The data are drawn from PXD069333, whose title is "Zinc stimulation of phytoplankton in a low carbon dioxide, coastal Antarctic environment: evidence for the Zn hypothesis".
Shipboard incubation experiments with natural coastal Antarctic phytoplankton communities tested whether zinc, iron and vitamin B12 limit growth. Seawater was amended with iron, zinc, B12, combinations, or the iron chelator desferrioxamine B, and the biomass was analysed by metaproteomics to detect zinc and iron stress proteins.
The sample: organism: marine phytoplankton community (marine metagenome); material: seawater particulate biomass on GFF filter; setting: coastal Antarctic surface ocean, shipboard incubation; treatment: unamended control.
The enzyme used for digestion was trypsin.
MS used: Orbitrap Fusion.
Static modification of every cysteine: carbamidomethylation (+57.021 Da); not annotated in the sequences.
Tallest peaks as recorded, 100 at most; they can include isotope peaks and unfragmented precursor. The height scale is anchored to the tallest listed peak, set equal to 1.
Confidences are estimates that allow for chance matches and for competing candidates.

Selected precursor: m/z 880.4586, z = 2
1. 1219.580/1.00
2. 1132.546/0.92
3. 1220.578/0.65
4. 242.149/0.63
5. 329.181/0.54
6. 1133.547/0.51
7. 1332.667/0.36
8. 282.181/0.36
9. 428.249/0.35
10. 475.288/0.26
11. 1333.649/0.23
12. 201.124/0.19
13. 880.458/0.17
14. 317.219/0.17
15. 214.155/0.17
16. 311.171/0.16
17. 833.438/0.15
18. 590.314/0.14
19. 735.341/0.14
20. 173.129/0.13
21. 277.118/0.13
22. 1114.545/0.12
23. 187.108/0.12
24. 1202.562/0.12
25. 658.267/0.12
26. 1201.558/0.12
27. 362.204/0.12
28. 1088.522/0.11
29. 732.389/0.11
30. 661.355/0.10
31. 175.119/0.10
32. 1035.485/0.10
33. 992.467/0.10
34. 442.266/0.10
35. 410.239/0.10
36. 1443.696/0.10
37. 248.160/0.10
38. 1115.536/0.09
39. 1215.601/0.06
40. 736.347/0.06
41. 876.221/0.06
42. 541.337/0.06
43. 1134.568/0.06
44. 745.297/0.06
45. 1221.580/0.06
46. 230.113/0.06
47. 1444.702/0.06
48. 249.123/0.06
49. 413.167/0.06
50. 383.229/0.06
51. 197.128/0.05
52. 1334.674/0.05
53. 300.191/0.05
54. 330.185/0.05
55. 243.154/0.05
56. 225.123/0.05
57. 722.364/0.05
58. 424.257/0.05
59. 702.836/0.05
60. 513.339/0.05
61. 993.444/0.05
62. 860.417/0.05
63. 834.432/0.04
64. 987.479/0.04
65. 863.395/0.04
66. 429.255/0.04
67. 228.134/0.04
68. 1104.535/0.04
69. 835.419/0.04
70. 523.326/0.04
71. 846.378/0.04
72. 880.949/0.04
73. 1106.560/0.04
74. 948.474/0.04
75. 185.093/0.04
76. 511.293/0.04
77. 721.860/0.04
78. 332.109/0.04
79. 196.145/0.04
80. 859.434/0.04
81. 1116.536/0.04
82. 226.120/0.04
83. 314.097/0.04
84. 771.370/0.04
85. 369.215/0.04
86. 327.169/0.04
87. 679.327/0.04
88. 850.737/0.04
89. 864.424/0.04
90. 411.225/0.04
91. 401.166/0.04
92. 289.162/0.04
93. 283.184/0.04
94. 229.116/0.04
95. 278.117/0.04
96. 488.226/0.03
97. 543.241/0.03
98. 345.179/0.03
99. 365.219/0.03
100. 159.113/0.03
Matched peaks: a2+ at 159.113; int(SI-CO) at 173.129; int(SP) at 185.093; b2+ at 187.108; int(SI) at 201.124; int(IQ-CO) at 214.155; int(LN) at 228.134; int(DL) at 229.116; int(IQ) at 242.149; int(IQ) 13C at 243.154; y2+ at 248.160; b3-H2O+ at 282.181; b3-H2O+ 13C at 283.184; b3+ at 300.191; int(SIQ-H2O) at 311.171; int(SIQ) at 329.181; int(SIQ) 13C at 330.185; y3-NH3+ at 345.179; y3+ at 362.204; int(PSDT) at 401.166; b4-H2O+ at 410.239; b4-NH3+ at 411.225; b4+ at 428.249; b4+ 13C at 429.255; int(SIQI) at 442.266; y4+ at 475.288; a5+ at 513.339; b5-H2O+ at 523.326; b5+ at 541.337; int(PSDTAA) at 543.241; y5+ at 590.314; y6+ at 661.355; y14-H2O++ at 721.860; y14-H2O++ 13C at 722.364; y7+ at 732.389; y8+ at 833.438; prec++ at 880.458; y9+ at 948.474; y10+ at 1035.485; y11-H2O+ at 1114.545; y11+ at 1132.546; y11+ 13C at 1133.547; y12-H2O+ at 1201.558; y12-NH3+ at 1202.562; y12+ at 1219.580; y12+ 13C at 1220.578; y12+ 13C2 at 1221.580; y13+ at 1332.667; y14-NH3+ at 1443.696; y14-NH3+ 13C at 1444.702
Proposed peptides:
- VSIQISPSDTAADLNTK (firm, 99%)
Elemental formula: C74H126N20O29 | Precursor error: +1.5 ppm | Bond coverage: 14 of 16 | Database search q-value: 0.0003 | Order taken from the database: V1-S2, T16-K17